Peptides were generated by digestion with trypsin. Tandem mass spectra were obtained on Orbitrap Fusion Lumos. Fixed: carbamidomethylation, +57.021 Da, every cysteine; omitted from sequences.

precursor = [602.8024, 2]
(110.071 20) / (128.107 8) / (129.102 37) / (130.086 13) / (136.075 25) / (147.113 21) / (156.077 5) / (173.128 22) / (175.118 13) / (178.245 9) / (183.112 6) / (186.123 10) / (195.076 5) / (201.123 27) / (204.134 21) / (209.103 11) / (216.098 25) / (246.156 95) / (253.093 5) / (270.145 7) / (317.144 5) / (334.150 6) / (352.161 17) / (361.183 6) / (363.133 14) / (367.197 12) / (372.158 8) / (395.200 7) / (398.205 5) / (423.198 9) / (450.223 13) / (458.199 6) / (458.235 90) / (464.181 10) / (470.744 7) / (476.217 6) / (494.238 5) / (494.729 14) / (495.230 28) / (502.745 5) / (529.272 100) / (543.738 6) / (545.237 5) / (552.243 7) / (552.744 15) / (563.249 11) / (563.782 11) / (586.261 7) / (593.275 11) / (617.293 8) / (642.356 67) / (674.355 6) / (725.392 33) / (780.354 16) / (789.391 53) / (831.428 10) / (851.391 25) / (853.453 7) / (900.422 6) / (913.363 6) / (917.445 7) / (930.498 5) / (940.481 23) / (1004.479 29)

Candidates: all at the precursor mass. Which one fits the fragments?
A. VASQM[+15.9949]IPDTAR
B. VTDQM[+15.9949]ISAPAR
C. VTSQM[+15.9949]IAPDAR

VTSQM[+15.9949]IAPDAR, candidate C. Compare the matched b and y ions: 2 for A, 5 for B and 13 for C.

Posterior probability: 99%
Peak identities:
173.128: a2
175.118: y1
183.112: b2-H2O
201.123: b2
216.098: internal SQ
246.156: y2
270.145: b3-H2O
317.144: internal TSQ
361.183: y3
363.133: internal SQM[+15.9949]
395.200: y7²⁺
398.205: b4-H2O
450.223: y8-H2O²⁺
458.235: y4
464.181: internal TSQM[+15.9949]
470.744: y9-CH4SO²⁺
476.217: internal SQM[+15.9949]I
502.745: y9²⁺
529.272: y5
545.237: b5-H2O
563.249: b5
642.356: y6
725.392: y7-CH4SO
789.391: y7
853.453: y8-CH4SO
900.422: y8-NH3
917.445: y8
940.481: y9-CH4SO
1004.479: y9